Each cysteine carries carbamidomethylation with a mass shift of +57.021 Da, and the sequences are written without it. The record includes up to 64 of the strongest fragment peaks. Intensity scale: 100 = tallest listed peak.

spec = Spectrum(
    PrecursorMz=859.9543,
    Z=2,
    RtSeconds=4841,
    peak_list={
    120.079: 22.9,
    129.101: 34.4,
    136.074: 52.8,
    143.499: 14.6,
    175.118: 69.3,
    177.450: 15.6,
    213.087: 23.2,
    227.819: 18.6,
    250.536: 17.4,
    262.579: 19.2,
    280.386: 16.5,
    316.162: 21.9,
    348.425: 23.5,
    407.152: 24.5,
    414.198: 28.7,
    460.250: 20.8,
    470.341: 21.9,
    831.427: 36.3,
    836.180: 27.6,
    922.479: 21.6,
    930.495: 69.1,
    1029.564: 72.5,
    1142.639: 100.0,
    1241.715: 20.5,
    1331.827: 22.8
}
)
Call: YGADAVLVVNGLSAVDR - very high, 99%
Calculated mass: 1717.8999 Da | Error: -3.4 ppm | Matched intensity: 57% | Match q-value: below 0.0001 | From protein: Lipoprotein (NITMOv2_4595, A0A0K2GK38) | Stretches of unproven order: Y1-D4, N10-S13, A14-D16
Labelled peaks: 136.074 (Y immonium), 175.118 (y1), 407.152 (b4), 460.250 (y4), 831.427 (y8), 930.495 (y9), 1029.564 (y10), 1142.639 (y11), 1241.715 (y12)

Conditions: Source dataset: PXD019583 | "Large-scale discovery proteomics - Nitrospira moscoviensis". Sample organism: Nitrospira moscoviensis. Experimental condition: run type: fraction series; strain: M-1; genome: NZ_CP011801.1; material: cells; medium: NOB mineral salts medium with nitrite; setting: membrane bioreactor, steady state; extract: soluble protein fraction, high pH reversed-phase fractionated; fraction: high pH fraction 8. The sample was digested using trypsin. Measured on Q Exactive.